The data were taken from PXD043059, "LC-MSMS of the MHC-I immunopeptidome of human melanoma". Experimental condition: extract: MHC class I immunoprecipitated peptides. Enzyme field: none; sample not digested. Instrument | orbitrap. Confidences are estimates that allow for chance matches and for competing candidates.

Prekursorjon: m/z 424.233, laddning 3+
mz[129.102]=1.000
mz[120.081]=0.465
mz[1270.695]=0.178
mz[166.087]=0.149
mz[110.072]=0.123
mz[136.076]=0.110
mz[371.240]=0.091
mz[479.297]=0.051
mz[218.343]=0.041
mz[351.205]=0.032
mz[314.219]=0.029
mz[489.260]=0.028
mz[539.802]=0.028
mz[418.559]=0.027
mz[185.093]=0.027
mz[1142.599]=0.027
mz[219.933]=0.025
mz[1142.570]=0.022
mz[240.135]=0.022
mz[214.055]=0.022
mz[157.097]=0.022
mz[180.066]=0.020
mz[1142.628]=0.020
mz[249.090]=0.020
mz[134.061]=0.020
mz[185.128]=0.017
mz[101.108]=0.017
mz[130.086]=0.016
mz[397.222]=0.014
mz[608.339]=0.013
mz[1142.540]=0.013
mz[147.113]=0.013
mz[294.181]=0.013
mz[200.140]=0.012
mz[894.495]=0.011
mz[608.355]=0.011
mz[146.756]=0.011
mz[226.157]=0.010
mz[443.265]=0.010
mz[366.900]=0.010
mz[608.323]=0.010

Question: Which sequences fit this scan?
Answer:
- KTM(ox)SAKEKGKF, high

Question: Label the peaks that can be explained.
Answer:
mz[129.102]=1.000 ?
mz[120.081]=0.465 imm(F)
mz[1270.695]=0.178 ?
mz[166.087]=0.149 y1
mz[110.072]=0.123 ?
mz[136.076]=0.110 ?
mz[371.240]=0.091 ?
mz[479.297]=0.051 y4
mz[218.343]=0.041 ?
mz[351.205]=0.032 y3
mz[314.219]=0.029 internal KGK
mz[489.260]=0.028 b9^2
mz[539.802]=0.028 ?
mz[418.559]=0.027 precursor-NH3^3
mz[185.093]=0.027 ?
mz[1142.599]=0.027 y10
mz[219.933]=0.025 ?
mz[1142.570]=0.022 ?
mz[240.135]=0.022 ?
mz[214.055]=0.022 ?
mz[157.097]=0.022 ?
mz[180.066]=0.020 ?
mz[1142.628]=0.020 ?
mz[249.090]=0.020 ?
mz[134.061]=0.020 ?
mz[185.128]=0.017 ?
mz[101.108]=0.017 a1
mz[130.086]=0.016 ?
mz[397.222]=0.014 ?
mz[608.339]=0.013 y5
mz[1142.540]=0.013 ?
mz[147.113]=0.013 ?
mz[294.181]=0.013 y2
mz[200.140]=0.012 ?
mz[894.495]=0.011 y8
mz[608.355]=0.011 ?
mz[146.756]=0.011 ?
mz[226.157]=0.010 ?
mz[443.265]=0.010 internal KEKG
mz[366.900]=0.010 ?
mz[608.323]=0.010 ?

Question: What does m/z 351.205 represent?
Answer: Identity of m/z 351.205: y3 - the last 3 residues (GKF), charge 1+.

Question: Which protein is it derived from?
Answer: High mobility group protein B1 (HMGB1, P09429), residues 50 to 60; the same sequence is also encoded elsewhere (other genes: 1).